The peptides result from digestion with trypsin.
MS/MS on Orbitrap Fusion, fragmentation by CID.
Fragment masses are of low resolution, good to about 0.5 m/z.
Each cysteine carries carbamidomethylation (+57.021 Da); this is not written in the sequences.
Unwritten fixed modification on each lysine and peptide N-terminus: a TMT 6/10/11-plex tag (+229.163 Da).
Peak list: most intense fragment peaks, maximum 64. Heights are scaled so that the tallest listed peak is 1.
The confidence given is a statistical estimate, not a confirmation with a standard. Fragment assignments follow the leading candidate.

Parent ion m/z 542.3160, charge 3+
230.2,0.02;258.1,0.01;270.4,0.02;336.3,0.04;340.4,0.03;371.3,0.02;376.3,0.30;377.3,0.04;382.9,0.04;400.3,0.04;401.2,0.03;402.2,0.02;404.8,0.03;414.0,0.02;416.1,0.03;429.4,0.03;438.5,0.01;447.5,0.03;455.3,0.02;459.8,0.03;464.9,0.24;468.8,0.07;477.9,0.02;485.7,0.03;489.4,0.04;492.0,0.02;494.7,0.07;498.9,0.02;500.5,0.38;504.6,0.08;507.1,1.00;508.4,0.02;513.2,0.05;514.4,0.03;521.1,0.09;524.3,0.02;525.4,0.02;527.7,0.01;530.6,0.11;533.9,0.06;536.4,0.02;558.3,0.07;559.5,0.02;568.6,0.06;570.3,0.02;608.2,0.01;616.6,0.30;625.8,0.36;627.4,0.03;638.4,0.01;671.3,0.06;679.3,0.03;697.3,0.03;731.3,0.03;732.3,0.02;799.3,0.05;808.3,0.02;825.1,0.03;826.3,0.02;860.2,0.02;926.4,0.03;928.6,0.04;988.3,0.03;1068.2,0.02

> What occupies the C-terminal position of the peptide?
Lysine, symbol K.

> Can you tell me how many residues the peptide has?
11 residues in total.

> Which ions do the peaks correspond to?
y(1) +K 376.3; y(4) +ASY 697.3; b(4) 558.3; b(5) +L 671.3; b(5)++ 336.3; b(6) +Q 799.3; b(6)++ 400.3; b(7) +E 928.6; b(7)++ 464.9; b(8)++ +A 500.5; b(10)++ +SY 625.8; y(2)-H2O 521.1; y(4)-H2O 679.3; b(10)-H2O++ 616.6; a(4) 530.6; y(1) M+1 377.3; b(4) M+1 559.5

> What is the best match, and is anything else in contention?
1) AGTVLQEASYK | very high, 99%

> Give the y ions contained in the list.
y1 and y4.

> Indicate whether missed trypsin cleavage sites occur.
Count: 0.